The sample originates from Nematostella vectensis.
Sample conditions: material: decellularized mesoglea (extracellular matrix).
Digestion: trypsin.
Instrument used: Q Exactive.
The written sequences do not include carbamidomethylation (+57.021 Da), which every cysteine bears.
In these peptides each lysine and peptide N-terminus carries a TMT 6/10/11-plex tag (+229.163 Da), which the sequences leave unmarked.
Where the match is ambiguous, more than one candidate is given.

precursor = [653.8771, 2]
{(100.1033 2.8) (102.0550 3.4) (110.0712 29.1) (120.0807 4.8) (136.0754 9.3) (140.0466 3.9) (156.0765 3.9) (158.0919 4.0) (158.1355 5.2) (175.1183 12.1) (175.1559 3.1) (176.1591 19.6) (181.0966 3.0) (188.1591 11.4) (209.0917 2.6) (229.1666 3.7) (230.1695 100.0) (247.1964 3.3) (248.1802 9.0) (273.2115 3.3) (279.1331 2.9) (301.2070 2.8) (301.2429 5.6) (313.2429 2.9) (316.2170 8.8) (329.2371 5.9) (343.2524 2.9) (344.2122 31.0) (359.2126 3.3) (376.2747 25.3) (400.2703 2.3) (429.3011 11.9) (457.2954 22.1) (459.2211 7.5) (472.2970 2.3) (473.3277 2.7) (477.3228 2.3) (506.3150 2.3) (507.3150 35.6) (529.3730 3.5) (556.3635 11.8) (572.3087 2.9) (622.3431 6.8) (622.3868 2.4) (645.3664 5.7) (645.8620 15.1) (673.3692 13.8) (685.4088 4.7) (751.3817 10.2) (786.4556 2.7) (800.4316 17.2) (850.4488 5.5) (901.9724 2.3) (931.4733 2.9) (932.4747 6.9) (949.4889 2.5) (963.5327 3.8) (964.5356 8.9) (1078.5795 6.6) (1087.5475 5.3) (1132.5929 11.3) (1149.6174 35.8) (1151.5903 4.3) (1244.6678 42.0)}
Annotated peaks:
immonium E	102.0550
cleaved tag	230.1695
a1	316.2170
b1	344.2122
y1	376.2747
a2	429.3011
b2	457.2954
y2	507.3150
b3	556.3635
y3	622.3431
parent-NH3++	645.3664
b4	685.4088
y4	751.3817
b5	800.4316
y5	850.4488
b6	931.4733
y6	963.5327
Call: NLVEDMK, very strong, 99%
Mods: only the fixed ones; Theoretical neutral mass: 1305.7368 Da; Precursor mass error: +2.2 ppm; Share of listed intensity explained: 47%; Bonds covered: 6 of 6; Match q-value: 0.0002; Species: Nematostella vectensis; Order not fixed by the main ion series: none